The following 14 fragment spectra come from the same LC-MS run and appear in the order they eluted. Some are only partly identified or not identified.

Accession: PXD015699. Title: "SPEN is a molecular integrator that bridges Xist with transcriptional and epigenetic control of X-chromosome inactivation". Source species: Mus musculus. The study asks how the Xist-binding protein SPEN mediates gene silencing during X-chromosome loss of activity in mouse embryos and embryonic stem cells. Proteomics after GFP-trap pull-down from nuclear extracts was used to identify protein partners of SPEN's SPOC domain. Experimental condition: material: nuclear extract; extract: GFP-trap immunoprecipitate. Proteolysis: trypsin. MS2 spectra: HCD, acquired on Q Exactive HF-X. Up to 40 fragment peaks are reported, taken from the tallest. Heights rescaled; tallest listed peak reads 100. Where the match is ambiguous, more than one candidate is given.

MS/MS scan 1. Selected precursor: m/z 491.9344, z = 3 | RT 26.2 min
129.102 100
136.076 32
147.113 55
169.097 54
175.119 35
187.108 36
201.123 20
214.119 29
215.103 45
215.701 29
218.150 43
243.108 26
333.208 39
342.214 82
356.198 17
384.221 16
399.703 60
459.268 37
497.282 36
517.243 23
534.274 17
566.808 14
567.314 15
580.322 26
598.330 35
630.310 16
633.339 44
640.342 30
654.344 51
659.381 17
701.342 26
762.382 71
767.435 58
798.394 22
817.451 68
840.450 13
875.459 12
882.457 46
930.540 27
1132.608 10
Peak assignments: 147.113 is y1 +K, 659.381 is y6, 817.451 is y8 +GT, 930.540 is y9 +I, 1132.608 is y11 +CV, 566.808 is y11²⁺, 214.119 is b2 +VN, 129.102 is y1-H2O, 798.394 is b8-NH3, 567.314 is y11²⁺ M+1
Sequence: VNQCVIGTAQANKK (confidence 0.90)
Mods: none | Elemental formula: C61H108N20O20S | Calculated monoisotopic mass: 1472.7769 Da | Backbone bonds with an ion: 6 of 13 | Precursor neutral mass: 1472.781 Da | Residues whose order the peaks leave open: V1-N2, C4-V5, G7-T8, A9-K13

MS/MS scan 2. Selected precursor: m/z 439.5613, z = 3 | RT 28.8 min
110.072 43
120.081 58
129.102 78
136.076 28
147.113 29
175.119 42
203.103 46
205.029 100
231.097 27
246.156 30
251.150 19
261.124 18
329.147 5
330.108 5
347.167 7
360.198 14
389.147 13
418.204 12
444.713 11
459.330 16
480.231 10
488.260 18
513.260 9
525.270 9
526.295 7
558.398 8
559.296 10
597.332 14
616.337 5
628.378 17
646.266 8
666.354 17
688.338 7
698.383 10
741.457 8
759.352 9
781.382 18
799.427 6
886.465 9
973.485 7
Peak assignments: 147.113 is y1 +K, 526.295 is y4 +ELH, 597.332 is y5 +A, 698.383 is y6 +T, 799.427 is y7 +T, 886.465 is y8 +S, 973.485 is y9 +S, 231.097 is b2 +TE, 129.102 is y1-H2O, 203.103 is a2, 110.072 is immonium H
Sequence: TELSSTTAELHK (confidence 0.99)
Mods: none | Elemental formula: C55H93N15O22 | Calculated monoisotopic mass: 1315.6620 Da | Backbone bonds with an ion: 8 of 11 | Precursor neutral mass: 1315.662 Da | Residues whose order the peaks leave open: T1-E2, E9-H11
Looks chimeric with: MQELQEAQNAR, charge 3, m/z 439.88; its peaks: 175.119 is y1, 246.156 is y2, 360.198 is y3, 389.147 is b3, 559.296 is y5, 688.338 is y6

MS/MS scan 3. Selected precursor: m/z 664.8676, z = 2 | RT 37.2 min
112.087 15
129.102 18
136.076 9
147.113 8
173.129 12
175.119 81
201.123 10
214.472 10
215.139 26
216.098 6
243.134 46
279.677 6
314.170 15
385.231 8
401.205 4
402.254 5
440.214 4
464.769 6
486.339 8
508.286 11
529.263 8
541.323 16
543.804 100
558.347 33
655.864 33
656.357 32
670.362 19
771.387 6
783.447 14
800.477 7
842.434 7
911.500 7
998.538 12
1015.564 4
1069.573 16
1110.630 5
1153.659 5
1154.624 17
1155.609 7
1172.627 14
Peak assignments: 175.119 is y1 +R, 402.254 is y3 +AR, 558.347 is y5 +GV, 800.477 is y7 +LE, 464.769 is y8²⁺ +Q, 1015.564 is y9 +S, 508.286 is y9²⁺, 543.804 is y10²⁺ +A, 243.134 is b2 +LE, 314.170 is b3 +A, 401.205 is b4 +S, 529.263 is b5 +Q, 771.387 is b7 +LE, 1154.624 is b11, 385.231 is y3-NH3, 541.323 is y5-NH3, 670.362 is y6-NH3, 783.447 is y7-NH3, 911.500 is y8-NH3, 998.538 is y9-NH3, 1069.573 is y10-NH3, 215.139 is a2, 655.864 is precursor-H2O²⁺, 656.357 is precursor-NH3²⁺, 216.098 is internal SQ, 112.087 is immonium R-NH3
Sequence: LEASQLEGVARR (confidence 0.99)
Mods: none | Elemental formula: C55H97N19O19 | Calculated monoisotopic mass: 1327.7208 Da | Backbone bonds with an ion: 7 of 11 | Precursor neutral mass: 1327.721 Da | Residues whose order the peaks leave open: L1-E2, L6-E7, G8-V9, A10-R11

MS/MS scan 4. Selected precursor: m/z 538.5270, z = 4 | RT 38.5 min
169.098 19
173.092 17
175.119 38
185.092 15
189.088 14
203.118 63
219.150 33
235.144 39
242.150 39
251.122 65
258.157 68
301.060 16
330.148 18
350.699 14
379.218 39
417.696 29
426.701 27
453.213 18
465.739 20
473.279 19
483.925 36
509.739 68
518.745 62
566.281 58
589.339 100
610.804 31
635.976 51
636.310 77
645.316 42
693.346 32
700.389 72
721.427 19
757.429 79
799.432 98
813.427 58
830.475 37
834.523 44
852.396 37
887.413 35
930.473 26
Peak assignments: 589.339 is y5, 757.429 is y7 +PA, 379.218 is y7²⁺, 251.122 is b7³⁺, 852.396 is b8 +T, 426.701 is b8²⁺, 518.745 is b10²⁺ +PS, 610.804 is b12²⁺ +LA, 417.696 is b8-H2O²⁺, 509.739 is b10-H2O²⁺, 566.281 is b11-H2O²⁺, 645.316 is b13-H2O²⁺, 258.157 is a2, 169.098 is internal PA, 185.092 is internal PS, 189.088 is internal ST, 330.148 is internal PTM
Sequence: ERGPSHSTPSLASSPAPTMIK (confidence 0.90)
Mods: none | Elemental formula: C91H151N27O31S | Calculated monoisotopic mass: 2150.0790 Da | Backbone bonds with an ion: 6 of 20 | Precursor neutral mass: 2150.079 Da | Residues whose order the peaks leave open: E1-S7, P9-S10, L11-A12, P15-A16, P17-K21

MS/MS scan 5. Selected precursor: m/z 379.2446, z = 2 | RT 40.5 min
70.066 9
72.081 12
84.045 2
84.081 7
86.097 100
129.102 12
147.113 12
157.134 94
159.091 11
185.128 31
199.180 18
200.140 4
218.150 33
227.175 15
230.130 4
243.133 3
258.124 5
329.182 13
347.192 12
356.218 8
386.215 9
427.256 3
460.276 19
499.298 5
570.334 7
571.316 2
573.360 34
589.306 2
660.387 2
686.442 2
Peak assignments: 147.113 is y1 +K, 218.150 is y2 +A, 347.192 is y3 +E, 460.276 is y4 +L, 573.360 is y5 +L, 686.442 is y6 +L, 185.128 is b2 +AL, 129.102 is y1-H2O, 200.140 is y2-H2O, 329.182 is y3-H2O, 157.134 is a2, 199.180 is internal LL-CO, 227.175 is internal LL, 243.133 is internal LE, 356.218 is internal LLE, 427.256 is internal LLEA, 84.045 is immonium E-H2O, 84.081 is immonium K-NH3, 86.097 is immonium L/I
Sequence: ALLLEAK (confidence 0.99)
Mods: none | Elemental formula: C35H64N8O10 | Calculated monoisotopic mass: 756.4745 Da | Backbone bonds with an ion: 6 of 6 | Precursor neutral mass: 756.475 Da | Residues whose order the peaks leave open: none

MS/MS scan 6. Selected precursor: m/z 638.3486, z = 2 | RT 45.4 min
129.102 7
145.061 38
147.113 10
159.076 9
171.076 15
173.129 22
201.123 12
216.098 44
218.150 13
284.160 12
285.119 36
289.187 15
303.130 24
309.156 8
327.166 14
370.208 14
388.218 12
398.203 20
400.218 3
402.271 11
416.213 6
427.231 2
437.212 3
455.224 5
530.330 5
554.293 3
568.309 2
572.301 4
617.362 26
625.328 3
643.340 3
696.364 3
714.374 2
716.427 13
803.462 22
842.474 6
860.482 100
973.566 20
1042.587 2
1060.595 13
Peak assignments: 147.113 is y1 +K, 218.150 is y2 +A, 289.187 is y3 +A, 402.271 is y4 +L, 530.330 is y5 +Q, 617.362 is y6 +S, 716.427 is y7 +V, 803.462 is y8 +S, 860.482 is y9 +G, 973.566 is y10 +L, 1060.595 is y11 +S, 145.061 is b2 +SG, 216.098 is b3 +A, 303.130 is b4 +S, 416.213 is b5 +L, 129.102 is y1-H2O, 201.123 is y2-NH3, 842.474 is y9-H2O, 1042.587 is y11-H2O, 285.119 is b4-H2O, 398.203 is b5-H2O, 455.224 is b6-H2O, 388.218 is a5, 159.076 is internal AS, 400.218 is internal SQLA
Sequence: SGASLGSVSQLAAK (confidence 0.99)
Mods: none | Elemental formula: C53H94N16O20 | Calculated monoisotopic mass: 1274.6830 Da | Backbone bonds with an ion: 12 of 13 | Precursor neutral mass: 1274.683 Da | Residues whose order the peaks leave open: S1-G2

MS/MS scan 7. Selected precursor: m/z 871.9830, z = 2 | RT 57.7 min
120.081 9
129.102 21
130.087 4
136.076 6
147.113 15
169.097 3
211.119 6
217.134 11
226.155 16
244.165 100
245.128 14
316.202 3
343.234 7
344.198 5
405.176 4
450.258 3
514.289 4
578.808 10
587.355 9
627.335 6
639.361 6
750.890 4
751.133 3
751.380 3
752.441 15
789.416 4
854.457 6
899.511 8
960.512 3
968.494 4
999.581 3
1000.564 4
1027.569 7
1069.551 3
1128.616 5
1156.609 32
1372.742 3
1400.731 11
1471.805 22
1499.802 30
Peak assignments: 147.113 is y1 +K, 244.165 is y2 +P, 343.234 is y3 +V, 587.355 is y5 +PF, 639.361 is b6, 752.441 is b7 +I, 899.511 is b8 +F, 450.258 is b8²⁺, 1027.569 is b9 +Q, 514.289 is b9²⁺, 1156.609 is b10 +E, 578.808 is b10²⁺, 627.335 is b11²⁺ +P, 1400.731 is b12 +F, 1499.802 is b13 +V, 129.102 is y1-H2O, 130.087 is y1-NH3, 226.155 is y2-H2O, 211.119 is b2-NH3, 1128.616 is a10, 1372.742 is a12, 1471.805 is a13, 217.134 is internal PF-CO, 245.128 is internal PF, 344.198 is internal PFV, 405.176 is internal FQE, 120.081 is immonium F
Sequence: ARPNTVIFQEPFVPK (confidence 0.99)
Mods: none | Elemental formula: C82H127N21O21 | Calculated monoisotopic mass: 1741.9515 Da | Backbone bonds with an ion: 9 of 14 | Precursor neutral mass: 1741.951 Da | Residues whose order the peaks leave open: A1-V6

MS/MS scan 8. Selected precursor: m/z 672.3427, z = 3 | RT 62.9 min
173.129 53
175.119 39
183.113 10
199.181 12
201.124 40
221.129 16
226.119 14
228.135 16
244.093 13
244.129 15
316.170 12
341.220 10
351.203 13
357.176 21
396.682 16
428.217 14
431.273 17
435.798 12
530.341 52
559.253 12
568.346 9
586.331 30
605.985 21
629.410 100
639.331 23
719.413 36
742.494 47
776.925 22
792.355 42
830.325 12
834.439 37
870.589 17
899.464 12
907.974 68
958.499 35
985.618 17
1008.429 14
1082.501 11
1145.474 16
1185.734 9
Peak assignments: 792.355 is y7, 396.682 is y7²⁺, 1008.429 is y9 +SE, 341.220 is b3 +IIN, 568.346 is b5 +LN, 199.181 is a2
Sequence: IINLNLASPASEPENSSMK (confidence 0.60)
Precursor neutral mass: 2014.006 Da

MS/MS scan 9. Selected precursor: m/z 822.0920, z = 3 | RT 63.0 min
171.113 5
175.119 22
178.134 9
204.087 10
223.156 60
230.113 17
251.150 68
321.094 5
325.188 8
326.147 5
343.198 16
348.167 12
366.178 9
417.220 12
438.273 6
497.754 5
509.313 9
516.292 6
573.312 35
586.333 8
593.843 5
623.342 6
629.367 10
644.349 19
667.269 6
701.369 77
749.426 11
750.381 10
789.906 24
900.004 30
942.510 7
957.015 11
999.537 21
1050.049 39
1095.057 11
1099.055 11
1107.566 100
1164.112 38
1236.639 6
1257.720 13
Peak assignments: 175.119 is y1 +R, 629.367 is y5, 957.015 is y16²⁺, 1050.049 is y18²⁺ +GE, 1107.566 is y19²⁺ +D, 1164.112 is y20²⁺ +L, 251.150 is b2 +HL, 366.178 is b3 +D, 667.269 is b6 +GED, 1099.055 is y19-NH3²⁺, 348.167 is b3-H2O, 223.156 is a2, 325.188 is internal IPN, 326.147 is internal PNN
Sequence: HLDGEDEPFITTNRIPNNLLR (confidence 0.90)
Mods: none | Elemental formula: C107H170N32O35 | Calculated monoisotopic mass: 2463.2506 Da | Backbone bonds with an ion: 7 of 20 | Precursor neutral mass: 2463.254 Da | Residues whose order the peaks leave open: G4-E5, E7-P16, N17-L20

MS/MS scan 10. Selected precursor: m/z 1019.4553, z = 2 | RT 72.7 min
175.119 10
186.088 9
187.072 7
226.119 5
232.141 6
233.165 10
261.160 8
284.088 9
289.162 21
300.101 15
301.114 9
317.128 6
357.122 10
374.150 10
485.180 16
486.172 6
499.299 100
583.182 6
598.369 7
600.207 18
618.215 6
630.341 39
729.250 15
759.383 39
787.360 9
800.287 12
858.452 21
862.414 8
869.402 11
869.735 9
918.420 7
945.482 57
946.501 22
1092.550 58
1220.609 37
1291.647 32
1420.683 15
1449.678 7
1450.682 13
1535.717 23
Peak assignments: 175.119 is y1 +R, 232.141 is y2 +G, 289.162 is y3 +G, 499.299 is y5 +PL, 630.341 is y6 +M, 759.383 is y7 +E, 858.452 is y8 +V, 945.482 is y9 +S, 1092.550 is y10 +F, 1220.609 is y11 +Q, 1291.647 is y12 +A, 1420.683 is y13 +E, 1535.717 is y14 +D, 187.072 is b2 +EG, 618.215 is b6, 300.101 is b3-H2O, 357.122 is b4-H2O, 485.180 is b5-H2O, 600.207 is b6-H2O, 729.250 is b7-H2O, 800.287 is b8-H2O, 186.088 is internal GQ, 301.114 is internal GQD, 317.128 is internal MGQ, 374.150 is internal GMGQ
Sequence: EGMGQDEAQFSVEMPLGGR (confidence 0.99)
Mods: none | Elemental formula: C84H132N24O31S2 | Calculated monoisotopic mass: 2036.8932 Da | Backbone bonds with an ion: 14 of 18 | Precursor neutral mass: 2036.896 Da | Residues whose order the peaks leave open: E1-G2, M3-Q5, P15-L16

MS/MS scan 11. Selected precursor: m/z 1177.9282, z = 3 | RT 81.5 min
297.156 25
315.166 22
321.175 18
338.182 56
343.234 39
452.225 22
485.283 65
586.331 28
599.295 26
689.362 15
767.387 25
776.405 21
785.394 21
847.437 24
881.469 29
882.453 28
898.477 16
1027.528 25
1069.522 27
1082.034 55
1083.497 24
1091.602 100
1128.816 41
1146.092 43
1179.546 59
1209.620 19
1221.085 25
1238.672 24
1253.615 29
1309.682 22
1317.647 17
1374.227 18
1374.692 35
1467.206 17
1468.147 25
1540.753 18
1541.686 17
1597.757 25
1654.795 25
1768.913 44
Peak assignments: 881.469 is y9, 1091.602 is y11 +PI, 1238.672 is y12 +F, 1768.913 is y18, 1209.620 is y24²⁺, 1317.647 is y26²⁺ +ES, 1540.753 is y30²⁺, 338.182 is b3 +SHL, 452.225 is b4 +N, 599.295 is b5 +F, 785.394 is b7 +SV, 898.477 is b8 +L, 1027.528 is b9 +E, 1221.085 is b23²⁺, 767.387 is b7-H2O, 689.362 is b13-H2O²⁺
Sequence: SHLNFSVLESPALHCQPSTSSAFPIGSSGFSLVK (confidence 0.90)
Mods: none | Elemental formula: C158H243N41O49S | Calculated monoisotopic mass: 3530.7504 Da | Backbone bonds with an ion: 11 of 33 | Precursor neutral mass: 3530.763 Da | Residues whose order the peaks leave open: S1-L3, S6-V7, P11-Q16, P17-A22, P24-I25, G26-K34

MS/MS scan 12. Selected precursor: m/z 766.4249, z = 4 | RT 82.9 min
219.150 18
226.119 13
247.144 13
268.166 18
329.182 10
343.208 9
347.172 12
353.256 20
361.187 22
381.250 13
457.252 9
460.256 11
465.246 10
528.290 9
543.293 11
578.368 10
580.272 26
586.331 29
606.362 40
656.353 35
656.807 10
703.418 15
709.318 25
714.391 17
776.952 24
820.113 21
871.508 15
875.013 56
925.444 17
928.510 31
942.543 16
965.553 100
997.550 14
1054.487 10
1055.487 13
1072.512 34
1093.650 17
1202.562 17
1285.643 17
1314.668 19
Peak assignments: 343.208 is y3 +PAR, 457.252 is y4 +N, 528.290 is y5 +A, 656.353 is y7 +GA, 965.553 is y10 +PVL, 1093.650 is y11 +K, 776.952 is y15²⁺, 875.013 is y17²⁺ +PV, 268.166 is b3 +LGP, 381.250 is b4 +L, 606.362 is b6 +PQ, 703.418 is b7 +P, 871.508 is b9 +PA, 942.543 is b10 +A, 1314.668 is b13 +QDE, 353.256 is a4, 578.368 is a6, 219.150 is internal VF-CO, 226.119 is internal PQ, 247.144 is internal VF, 347.172 is internal FAQ, 460.256 is internal FAQL, 465.246 is internal PPAAQ, 543.293 is internal PVFAQ, 580.272 is internal PPAAQD
Sequence: LGPLPQPPAAQDEPVFAQLKPVLGAANPAR (confidence 0.90)
Mods: none | Elemental formula: C140H224N38O39 | Calculated monoisotopic mass: 3061.6713 Da | Backbone bonds with an ion: 14 of 29 | Precursor neutral mass: 3061.670 Da | Residues whose order the peaks leave open: L1-P3, P5-Q6, P8-A9, Q11-E13, P14-V15, F16-L19, P21-L23, G24-A25, P28-R30

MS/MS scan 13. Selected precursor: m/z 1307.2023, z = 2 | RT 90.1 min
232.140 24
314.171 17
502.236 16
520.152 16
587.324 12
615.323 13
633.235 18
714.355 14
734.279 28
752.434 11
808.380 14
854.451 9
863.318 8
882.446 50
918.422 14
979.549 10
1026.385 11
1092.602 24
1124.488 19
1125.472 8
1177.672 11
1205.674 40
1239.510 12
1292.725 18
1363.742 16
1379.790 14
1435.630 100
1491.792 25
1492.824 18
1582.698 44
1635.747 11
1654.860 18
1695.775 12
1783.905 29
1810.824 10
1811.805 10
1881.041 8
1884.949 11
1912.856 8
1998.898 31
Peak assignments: 752.434 is y6, 979.549 is y8 +NL, 1379.790 is y12, 1881.041 is y16, 587.324 is b5-H2O
Sequence: YLSLQQMQELSSILNLSYKQVK (confidence 0.60)
Precursor neutral mass: 2612.390 Da
Looks chimeric with: AELMGISTDIFPVDNSDTSSSVDGR, charge 2, m/z 1307.11; its peaks: 232.140 is y2, 314.171 is b3, 502.236 is b5, 808.380 is y8, 918.422 is b9, 1124.488 is y11, 1239.510 is y12, 1435.630 is y14, 1582.698 is y15, 1695.775 is y16, 1998.898 is y19

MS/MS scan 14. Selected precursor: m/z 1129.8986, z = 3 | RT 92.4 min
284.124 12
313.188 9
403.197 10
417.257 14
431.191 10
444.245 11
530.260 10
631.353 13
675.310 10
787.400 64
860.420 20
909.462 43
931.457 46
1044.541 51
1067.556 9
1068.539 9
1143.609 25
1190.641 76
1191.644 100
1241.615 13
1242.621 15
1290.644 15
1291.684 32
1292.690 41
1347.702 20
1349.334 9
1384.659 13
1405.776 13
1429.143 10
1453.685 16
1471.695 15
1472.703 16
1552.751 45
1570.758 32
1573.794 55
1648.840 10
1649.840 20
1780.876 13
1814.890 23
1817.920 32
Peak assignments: 417.257 is y3 +NKR, 631.353 is y5 +VD, 860.420 is y7 +ND, 931.457 is y8 +A, 1044.541 is y9 +I, 1143.609 is y10 +V, 1347.702 is y12 +GF, 1573.794 is y14 +PE, 787.400 is y14²⁺, 1817.920 is y16 +PF, 909.462 is y16²⁺, 444.245 is b4, 1067.556 is b9, 1384.659 is b12 +ADM, 1471.695 is b13 +S, 1570.758 is b14 +V, 1814.890 is b16 +PF, 1453.685 is b13-H2O, 1552.751 is b14-H2O, 284.124 is internal PEG, 431.191 is internal FPEG, 530.260 is internal PEGFV, 675.310 is internal PFPEGF, 1472.703 is b13 M+1
Sequence: TTQLIEMLHADMSVPFPEGFVIANDVDNKR (confidence 0.90)
Mods: none | Elemental formula: C149H235N39O47S2 | Calculated monoisotopic mass: 3386.6639 Da | Backbone bonds with an ion: 13 of 29 | Precursor neutral mass: 3386.674 Da | Residues whose order the peaks leave open: T1-L4, I5-H9, A10-M12, P15-F16, P17-E18, G19-F20, N24-D25, V26-D27, N28-R30